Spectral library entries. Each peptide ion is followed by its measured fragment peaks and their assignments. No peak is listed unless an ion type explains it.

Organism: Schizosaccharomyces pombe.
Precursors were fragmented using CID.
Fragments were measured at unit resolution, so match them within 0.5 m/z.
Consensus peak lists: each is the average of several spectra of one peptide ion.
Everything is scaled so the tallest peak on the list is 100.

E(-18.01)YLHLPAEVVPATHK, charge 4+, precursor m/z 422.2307
  247.10=11 [a2]
  277.20=51 [y5²⁺]
  326.70=18 [y6²⁺]
  350.30=34 [y10³⁺]
  368.30=64 [b6²⁺]
  376.30=55 [y7²⁺]
  388.10=26 [b3]
  403.90=73 [b7²⁺]
  433.70=68 [y12³⁺]
  440.90=61 [y8²⁺]
  468.20=28 [b8²⁺]
  471.40=53 [y13³⁺]
  476.40=100 [y9²⁺]
  518.00=12 [b9²⁺]
  525.00=71 [y10²⁺ or b4]
  553.30=83 [y5]
  554.40=18 [y5 iso1]
  638.30=98 [b5]
  639.40=26 [b5 iso1]
  652.30=9 [y6]
  735.40=11 [b6]
  806.50=16 [b7]
  807.50=8 [b7 iso1]
  935.50=18 [b8]
How sure: 99%

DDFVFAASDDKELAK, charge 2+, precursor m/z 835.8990
  331.30=9 [y3]
  378.20=27 [b3]
  460.30=11 [y4]
  477.20=16 [b4]
  588.30=39 [y5]
  589.40=12 [y5 iso1]
  597.80=34 [y11²⁺]
  624.20=11 [b5]
  647.50=22 [y12²⁺]
  677.30=12 [b6-H2O]
  695.30=16 [b6]
  703.40=30 [y6]
  704.50=11 [y6 iso1]
  721.00=65 [y13²⁺]
  748.30=8 [b7-H2O]
  778.60=32 [y14²⁺]
  818.40=60 [y7]
  819.40=14 [y7 iso1]
  826.70=48 [precursor-H2O²⁺]
  905.40=77 [y8]
  906.50=25 [y8 iso1]
  976.50=98 [y9]
  977.60=33 [y9 iso1]
  1029.50=13 [y10-H2O]
  1047.50=91 [y10]
  1048.50=42 [y10 iso1]
  1176.60=11 [y11-H2O]
  1194.50=100 [y11]
  1195.60=48 [y11 iso1]
  1340.50=17 [b12]
  1341.70=9 [b12 iso1]
  1453.50=14 [b13]
  1454.70=9 [b13 iso1]
  1524.70=14 [b14]
  1525.70=12 [b14 iso1]
How sure: 99%

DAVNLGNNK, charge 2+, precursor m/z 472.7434
  187.00=16 [b2]
  244.10=3 [y2-NH3]
  258.10=5 [a3]
  261.20=6 [y2]
  268.10=5 [b3-H2O]
  286.10=19 [b3]
  379.90=34 [y7²⁺]
  383.20=4 [b4-NH3]
  496.20=14 [b5-NH3]
  513.30=30 [b5]
  514.30=3 [b5 iso1]
  528.20=4 [y5-NH3]
  545.30=26 [y5]
  553.30=3 [b6-NH3]
  659.30=100 [y6]
  684.40=4 [b7]
  758.30=19 [y7]
  759.30=4 [y7 iso1]
How sure: 99%